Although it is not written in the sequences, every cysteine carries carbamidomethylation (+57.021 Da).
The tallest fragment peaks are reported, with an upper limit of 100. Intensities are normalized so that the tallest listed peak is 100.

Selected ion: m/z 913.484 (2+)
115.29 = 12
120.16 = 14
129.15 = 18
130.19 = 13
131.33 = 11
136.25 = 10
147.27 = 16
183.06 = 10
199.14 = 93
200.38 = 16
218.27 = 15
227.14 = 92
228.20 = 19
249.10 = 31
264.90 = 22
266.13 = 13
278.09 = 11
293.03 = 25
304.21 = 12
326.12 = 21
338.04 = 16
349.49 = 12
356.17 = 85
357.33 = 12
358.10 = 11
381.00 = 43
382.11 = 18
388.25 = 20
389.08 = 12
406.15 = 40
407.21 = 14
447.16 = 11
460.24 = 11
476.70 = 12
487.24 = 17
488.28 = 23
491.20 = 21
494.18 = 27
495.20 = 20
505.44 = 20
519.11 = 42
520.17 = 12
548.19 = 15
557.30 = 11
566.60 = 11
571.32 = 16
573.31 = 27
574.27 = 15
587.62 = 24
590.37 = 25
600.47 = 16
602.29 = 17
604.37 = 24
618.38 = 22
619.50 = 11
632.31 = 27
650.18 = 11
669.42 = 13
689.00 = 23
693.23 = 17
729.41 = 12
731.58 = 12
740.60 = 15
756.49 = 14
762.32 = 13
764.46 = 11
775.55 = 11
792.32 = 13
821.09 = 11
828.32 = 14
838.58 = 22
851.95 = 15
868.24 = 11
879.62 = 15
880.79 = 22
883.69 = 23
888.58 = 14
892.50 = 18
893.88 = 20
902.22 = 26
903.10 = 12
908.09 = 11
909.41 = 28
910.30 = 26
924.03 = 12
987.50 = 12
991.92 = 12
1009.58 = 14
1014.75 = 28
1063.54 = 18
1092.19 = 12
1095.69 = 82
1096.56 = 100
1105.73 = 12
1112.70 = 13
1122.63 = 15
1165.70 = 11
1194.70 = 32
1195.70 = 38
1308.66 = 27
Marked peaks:
- y(2) +AK, 218.27
- y(3) +Y, 381.00
- y(4) +L, 494.18
- y(6) +QA, 693.23
- y(7) +A, 764.46
- y(10) +SDE, 1095.69
- y(11) +V, 1194.70
- b(2) +LL, 227.14
- b(3) +E, 356.17
- b(4) +Y, 519.11
- b(5) +L, 632.31
- b(6) +V, 731.58
- y(1)-18, 129.15
- b(3)-18, 338.04
- a(2), 199.14
- a(4), 491.20
- a(5), 604.37
- y(10)^2 or y(5)-17, 548.19
- b(3) isotope, 357.33
- b(4) isotope, 520.17
What it could be:
* LLEYLVSDEAQALYAK (0.99)
Formula: C84H132N18O27
Calculated mass: 1824.9509 Da
Bonds covered: 10 of 15
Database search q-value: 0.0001

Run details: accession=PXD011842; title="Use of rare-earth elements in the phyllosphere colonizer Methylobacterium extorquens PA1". Origin (species): Methylorubrum extorquens PA1. Sample details: strain: PA1; material: bacterial cells; setting: in planta (Arabidopsis thaliana phyllosphere). The enzyme used for digestion was trypsin. Setup: Orbitrap Fusion, HCD. MS2 resolution: low (0.5 m/z tolerance).